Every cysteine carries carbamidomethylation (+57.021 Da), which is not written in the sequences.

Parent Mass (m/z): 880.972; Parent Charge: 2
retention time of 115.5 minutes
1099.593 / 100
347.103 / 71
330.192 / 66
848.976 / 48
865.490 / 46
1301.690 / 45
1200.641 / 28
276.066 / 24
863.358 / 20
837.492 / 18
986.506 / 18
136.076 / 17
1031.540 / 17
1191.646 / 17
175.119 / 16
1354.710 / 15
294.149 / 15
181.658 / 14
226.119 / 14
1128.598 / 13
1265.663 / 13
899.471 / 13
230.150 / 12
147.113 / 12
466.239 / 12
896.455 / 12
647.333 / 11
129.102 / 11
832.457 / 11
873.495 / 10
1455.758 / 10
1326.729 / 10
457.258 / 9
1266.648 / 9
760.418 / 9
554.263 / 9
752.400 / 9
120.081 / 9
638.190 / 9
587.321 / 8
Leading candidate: DRGIGGPVIPASAYLM(ox)K
Reliability: high, 90%
Alternative assignments: nothing close
Calculated mass: 1759.9291 Da
Matched intensity: 36%
Backbone bonds with an ion: 6 of 16
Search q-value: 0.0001
Taxon: Mycobacterium tuberculosis
Measured neutral mass: 1759.929 Da
Stretches of unproven order: D1-V8, P10-A13
Peak identities: y1-H2O (129.102), imm. Y (136.076), y1 (147.113), y2-CH4SO (230.150), y2 (294.149), b13-H2O 2+ (587.321), b8 (752.400), y8-CH4SO (832.457), a9 (837.492), p-CH4SO 2+ (848.976), b9 (865.490), y8 (896.455), b13 (1191.646), y13-H2O (1301.690), b14 (1354.710)

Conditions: The sample was obtained from Mycobacterium tuberculosis H37Rv. Digestion of the proteins employed trypsin. The peptides were measured on Orbitrap Eclipse.